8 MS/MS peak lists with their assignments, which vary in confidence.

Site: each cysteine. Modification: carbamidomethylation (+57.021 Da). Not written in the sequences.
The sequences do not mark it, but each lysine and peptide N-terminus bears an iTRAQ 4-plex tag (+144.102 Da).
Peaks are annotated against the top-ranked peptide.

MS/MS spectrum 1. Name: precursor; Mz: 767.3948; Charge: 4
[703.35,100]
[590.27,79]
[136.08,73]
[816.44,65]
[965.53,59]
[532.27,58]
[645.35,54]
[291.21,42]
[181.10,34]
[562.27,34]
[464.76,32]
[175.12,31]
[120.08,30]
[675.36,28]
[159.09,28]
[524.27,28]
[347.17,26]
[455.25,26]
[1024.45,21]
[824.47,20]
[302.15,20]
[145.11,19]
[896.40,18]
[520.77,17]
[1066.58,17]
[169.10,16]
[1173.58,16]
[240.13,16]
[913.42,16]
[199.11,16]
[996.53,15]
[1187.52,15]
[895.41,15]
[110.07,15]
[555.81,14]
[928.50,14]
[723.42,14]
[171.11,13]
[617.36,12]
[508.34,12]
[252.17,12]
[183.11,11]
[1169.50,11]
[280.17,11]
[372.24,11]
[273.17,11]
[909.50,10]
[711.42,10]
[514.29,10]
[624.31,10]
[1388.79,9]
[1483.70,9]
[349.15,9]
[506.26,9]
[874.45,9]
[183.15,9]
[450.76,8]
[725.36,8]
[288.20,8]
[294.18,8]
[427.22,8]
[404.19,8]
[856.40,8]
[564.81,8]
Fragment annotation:
110.07,imm H
145.11,tag ion
159.09,imm W
175.12,y1
273.17,b1
288.20,y2
532.27,b3
617.36,a4
645.35,b4
965.53,y8
1066.58,y9
Leading candidate: QMQLPPTLDPAAMTCSLTPSGHLWLR isolated at M+1 - 0.90

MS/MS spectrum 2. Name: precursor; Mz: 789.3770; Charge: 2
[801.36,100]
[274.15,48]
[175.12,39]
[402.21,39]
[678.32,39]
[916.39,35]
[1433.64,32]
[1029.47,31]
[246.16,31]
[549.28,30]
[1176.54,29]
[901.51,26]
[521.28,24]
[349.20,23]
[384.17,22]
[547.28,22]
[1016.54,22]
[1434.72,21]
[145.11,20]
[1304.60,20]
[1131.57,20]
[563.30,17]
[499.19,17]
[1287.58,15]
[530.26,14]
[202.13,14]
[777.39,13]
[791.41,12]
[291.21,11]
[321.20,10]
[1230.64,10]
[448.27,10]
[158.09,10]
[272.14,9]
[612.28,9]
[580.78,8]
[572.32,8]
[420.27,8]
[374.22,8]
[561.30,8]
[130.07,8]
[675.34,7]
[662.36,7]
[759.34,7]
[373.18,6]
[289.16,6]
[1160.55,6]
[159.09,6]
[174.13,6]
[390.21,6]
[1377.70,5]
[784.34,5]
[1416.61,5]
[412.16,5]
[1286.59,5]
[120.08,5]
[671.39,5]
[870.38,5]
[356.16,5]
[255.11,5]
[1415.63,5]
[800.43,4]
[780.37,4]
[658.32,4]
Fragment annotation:
120.08,imm F
145.11,tag ion
158.09,y1-NH3
159.09,imm W
175.12,y1
246.16,a1
272.14,y2-NH3
274.15,b1
289.16,y2
373.18,y3-NH3
374.22,a2
390.21,y3
402.21,b2
412.16,internal-GD[-18.0106]AW
521.28,a3
549.28,b3
662.36,b4
777.39,b5
780.37,precursor-H2O²⁺
784.34,y7-NH3
801.36,y7
916.39,y8
1029.47,y9
1176.54,y10
1286.59,y11-H2O
1287.58,y11-NH3
1304.60,y11
Leading candidate: EQFLDGD[-18.0106]AWTNR - 0.80

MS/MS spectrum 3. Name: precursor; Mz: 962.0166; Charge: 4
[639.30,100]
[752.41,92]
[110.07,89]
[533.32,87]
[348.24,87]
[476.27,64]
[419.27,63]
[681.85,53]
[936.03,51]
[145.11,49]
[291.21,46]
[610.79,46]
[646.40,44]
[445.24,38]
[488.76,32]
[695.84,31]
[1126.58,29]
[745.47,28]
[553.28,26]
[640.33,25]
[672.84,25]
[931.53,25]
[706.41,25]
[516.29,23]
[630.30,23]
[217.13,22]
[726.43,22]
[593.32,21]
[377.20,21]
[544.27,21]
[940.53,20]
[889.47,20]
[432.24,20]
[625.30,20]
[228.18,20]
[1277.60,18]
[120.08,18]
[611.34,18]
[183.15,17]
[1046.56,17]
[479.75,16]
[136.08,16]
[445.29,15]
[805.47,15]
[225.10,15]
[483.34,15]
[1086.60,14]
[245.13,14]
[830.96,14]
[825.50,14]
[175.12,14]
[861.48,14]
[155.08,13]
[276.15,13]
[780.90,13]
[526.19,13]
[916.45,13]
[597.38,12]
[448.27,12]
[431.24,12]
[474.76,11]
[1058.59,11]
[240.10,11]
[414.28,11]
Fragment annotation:
110.07,imm H
120.08,imm F
136.08,imm Y
145.11,tag ion
155.08,internal-GP
217.13,internal-PF-CO
225.10,internal-HS
245.13,internal-PF
276.15,b1
291.21,y1
348.24,y2
377.20,b2
419.27,y3
445.24,b6²⁺
448.27,a3
476.27,b3
479.75,b7-H2O²⁺
483.34,internal-PLK
488.76,b7²⁺
516.29,y4-NH3
533.32,y4
544.27,b8-H2O²⁺
553.28,b8²⁺
597.38,internal-PLKN
610.79,b9²⁺
630.30,b10-H2O²⁺
639.30,b10²⁺
646.40,y5
695.84,b11²⁺
726.43,internal-PLKNE
745.47,y6
752.41,b5
780.90,b13²⁺
825.50,internal-PLKNEV
830.96,y13²⁺
889.47,b6
931.53,y8
936.03,y15²⁺
1046.56,y9
1086.60,y18²⁺
1277.60,b10
Leading candidate: MTVYLHSEN[+0.9840]GILGLGPFPLKNEVDADVINAGK - 0.90

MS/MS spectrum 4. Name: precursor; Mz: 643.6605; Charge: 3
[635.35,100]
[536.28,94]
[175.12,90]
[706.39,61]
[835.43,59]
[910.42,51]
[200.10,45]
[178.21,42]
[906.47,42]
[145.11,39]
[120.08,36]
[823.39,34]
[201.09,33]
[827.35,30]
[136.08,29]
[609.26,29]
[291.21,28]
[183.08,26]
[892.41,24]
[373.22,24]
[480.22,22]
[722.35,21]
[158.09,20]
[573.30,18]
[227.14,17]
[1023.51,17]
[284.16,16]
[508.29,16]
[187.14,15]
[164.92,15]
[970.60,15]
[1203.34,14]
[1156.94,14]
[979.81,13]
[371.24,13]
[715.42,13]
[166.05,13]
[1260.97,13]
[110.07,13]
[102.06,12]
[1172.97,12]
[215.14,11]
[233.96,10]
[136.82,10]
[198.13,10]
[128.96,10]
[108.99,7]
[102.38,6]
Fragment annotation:
102.06,imm E
136.08,imm Y
145.11,tag ion
158.09,y1-NH3
175.12,y1
183.08,internal-AE-H2O
187.14,internal-TL-CO
201.09,internal-AE
215.14,internal-TL
373.22,b2
480.22,y3
508.29,a3
536.28,b3
609.26,y4
635.35,b4
706.39,b5
722.35,y5
823.39,y6
835.43,b6
892.41,y7-H2O
906.47,b7
910.42,y7
1023.51,y8
Leading candidate: DLYVAEALSTLESW[+31.9898]R - 0.90

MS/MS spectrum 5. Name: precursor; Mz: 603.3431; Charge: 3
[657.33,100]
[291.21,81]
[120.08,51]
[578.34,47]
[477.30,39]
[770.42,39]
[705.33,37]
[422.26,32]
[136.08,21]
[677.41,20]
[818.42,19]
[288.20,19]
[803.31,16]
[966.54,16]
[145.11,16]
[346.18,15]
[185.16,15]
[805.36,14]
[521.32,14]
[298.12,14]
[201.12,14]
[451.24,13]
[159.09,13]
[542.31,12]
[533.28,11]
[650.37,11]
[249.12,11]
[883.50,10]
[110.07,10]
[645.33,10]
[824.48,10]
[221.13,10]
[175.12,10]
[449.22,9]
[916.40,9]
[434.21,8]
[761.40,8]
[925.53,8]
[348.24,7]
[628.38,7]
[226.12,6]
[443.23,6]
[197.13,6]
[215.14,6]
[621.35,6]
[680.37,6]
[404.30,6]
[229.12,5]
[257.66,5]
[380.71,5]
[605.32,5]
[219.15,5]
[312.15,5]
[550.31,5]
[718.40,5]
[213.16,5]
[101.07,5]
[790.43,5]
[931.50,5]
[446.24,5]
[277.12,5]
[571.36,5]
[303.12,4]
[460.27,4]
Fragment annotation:
120.08,imm F
145.11,tag ion
159.09,imm W
197.13,internal-PV
201.12,internal-VT
215.14,internal-LT
221.13,internal-TF-CO
229.12,internal-DI
249.12,internal-TF
291.21,y1
312.15,internal-PVD
346.18,b2
443.23,b3
460.27,y2-NH3
477.30,y2
542.31,b4
578.34,y3
657.33,b5
677.41,y4
770.42,b6
824.48,y5
883.50,b7
925.53,y6
966.54,b8-H2O
Leading candidate: SNPVDILTFVTWK - 0.99

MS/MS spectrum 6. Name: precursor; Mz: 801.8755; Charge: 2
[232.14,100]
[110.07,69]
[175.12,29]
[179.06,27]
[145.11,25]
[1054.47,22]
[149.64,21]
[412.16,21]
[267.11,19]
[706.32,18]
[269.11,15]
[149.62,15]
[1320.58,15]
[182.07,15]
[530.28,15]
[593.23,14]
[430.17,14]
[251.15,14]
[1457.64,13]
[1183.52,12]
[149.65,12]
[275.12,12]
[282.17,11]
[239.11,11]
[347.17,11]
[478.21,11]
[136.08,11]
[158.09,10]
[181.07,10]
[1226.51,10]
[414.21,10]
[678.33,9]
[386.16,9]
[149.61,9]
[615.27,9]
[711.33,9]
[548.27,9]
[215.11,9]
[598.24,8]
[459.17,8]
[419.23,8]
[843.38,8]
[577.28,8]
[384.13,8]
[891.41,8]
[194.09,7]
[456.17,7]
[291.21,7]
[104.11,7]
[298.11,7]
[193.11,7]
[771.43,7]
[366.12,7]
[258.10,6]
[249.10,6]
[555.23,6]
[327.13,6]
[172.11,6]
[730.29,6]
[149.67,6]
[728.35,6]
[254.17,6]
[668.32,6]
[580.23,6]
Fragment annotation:
110.07,imm H
136.08,imm Y
145.11,tag ion
158.09,y1-NH3
175.12,y1
215.11,y2-NH3
232.14,y2
239.11,internal-HE-CO
249.10,internal-HE-H2O
251.15,internal-LH
254.17,a1
267.11,internal-HE
269.11,internal-HM
282.17,b1
327.13,internal-YY
347.17,y3
384.13,internal-HMD
412.16,internal-HEY-H2O
414.21,internal-YLH
419.23,b2
430.17,internal-HEY
456.17,internal-EYY
478.21,y4
548.27,b3
577.28,internal-YYLH
593.23,internal-HEYY
598.24,y5-NH3
615.27,y5
711.33,b4
728.35,y6
891.41,y7
1054.47,y8
1183.52,y9
1320.58,y10
Leading candidate: HHEYYLHMDGR isolated at M+1 - 0.99

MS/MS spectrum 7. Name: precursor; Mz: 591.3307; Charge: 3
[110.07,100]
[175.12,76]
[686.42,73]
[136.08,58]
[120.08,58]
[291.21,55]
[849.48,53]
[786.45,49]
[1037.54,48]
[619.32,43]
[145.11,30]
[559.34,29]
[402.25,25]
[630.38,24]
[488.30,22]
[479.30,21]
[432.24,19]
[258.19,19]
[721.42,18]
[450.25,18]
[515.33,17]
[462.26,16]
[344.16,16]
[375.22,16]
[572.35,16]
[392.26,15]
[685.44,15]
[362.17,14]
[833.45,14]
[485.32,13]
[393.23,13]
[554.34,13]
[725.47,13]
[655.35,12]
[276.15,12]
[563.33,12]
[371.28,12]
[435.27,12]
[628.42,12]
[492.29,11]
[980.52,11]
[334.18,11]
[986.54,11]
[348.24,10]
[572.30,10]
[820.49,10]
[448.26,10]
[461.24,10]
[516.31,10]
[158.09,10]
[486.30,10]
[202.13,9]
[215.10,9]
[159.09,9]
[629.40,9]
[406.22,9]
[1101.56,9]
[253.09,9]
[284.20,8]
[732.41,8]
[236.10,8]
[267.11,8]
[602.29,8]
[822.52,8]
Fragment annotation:
110.07,imm H
136.08,imm Y
145.11,tag ion
158.09,y1-NH3
175.12,y1
215.10,internal-VN[+0.9840]
253.09,internal-N[+0.9840]H
258.19,b1
284.20,internal-GLL
334.18,internal-YGL
371.28,b2
462.26,b7²⁺
485.32,b3
516.31,y4
554.34,b4-H2O
572.30,b9²⁺
572.35,b4
629.40,y5
686.42,y6
786.45,b6
849.48,y7
986.54,y8
1101.56,y9
Leading candidate: LINSVN[+0.9840]HYGLLIDR - 0.99

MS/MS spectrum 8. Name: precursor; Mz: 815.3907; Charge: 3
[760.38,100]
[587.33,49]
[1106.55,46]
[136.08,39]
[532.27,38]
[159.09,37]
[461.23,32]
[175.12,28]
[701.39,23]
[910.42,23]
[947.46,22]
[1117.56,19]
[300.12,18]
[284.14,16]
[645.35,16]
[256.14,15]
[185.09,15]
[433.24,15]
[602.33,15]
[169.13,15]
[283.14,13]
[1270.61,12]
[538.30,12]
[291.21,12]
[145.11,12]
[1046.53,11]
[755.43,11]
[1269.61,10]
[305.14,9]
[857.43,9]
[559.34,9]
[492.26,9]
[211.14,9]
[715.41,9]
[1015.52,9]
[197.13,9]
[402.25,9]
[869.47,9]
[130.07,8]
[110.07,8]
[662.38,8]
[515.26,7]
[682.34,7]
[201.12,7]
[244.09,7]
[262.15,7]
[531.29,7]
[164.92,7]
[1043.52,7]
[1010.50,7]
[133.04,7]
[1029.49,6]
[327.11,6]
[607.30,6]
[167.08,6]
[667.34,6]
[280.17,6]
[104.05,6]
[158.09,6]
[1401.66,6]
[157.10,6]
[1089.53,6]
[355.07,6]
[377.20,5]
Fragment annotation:
104.05,imm M
133.04,imm C(cam)
136.08,imm Y
145.11,tag ion
157.10,internal-GV
158.09,y1-NH3
159.09,imm W
169.13,internal-PV-CO
175.12,y1
197.13,internal-PV
244.09,internal-NE
256.14,internal-PW-CO
262.15,y2
284.14,internal-PW
305.14,b1
433.24,a3
461.23,b3
532.27,b4
538.30,y4
645.35,b5
667.34,y5
682.34,internal-PVNEEL
760.38,b6
857.43,b7
910.42,y7
1015.52,a8
1043.52,b8
1089.53,y9-NH3
1106.55,y9
1269.61,y10
1270.61,y10 iso1
Leading candidate: CGVALDPWMYPVNEELYSR isolated at M+1 - 0.99

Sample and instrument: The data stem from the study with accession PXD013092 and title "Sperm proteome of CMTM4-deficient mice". Biological source: Mus musculus. Conditions of this sample: material: sperm; itraq mix: Cmtm4 knockout and wild type. The proteins had been digested by trypsin. Data were collected on Q Exactive.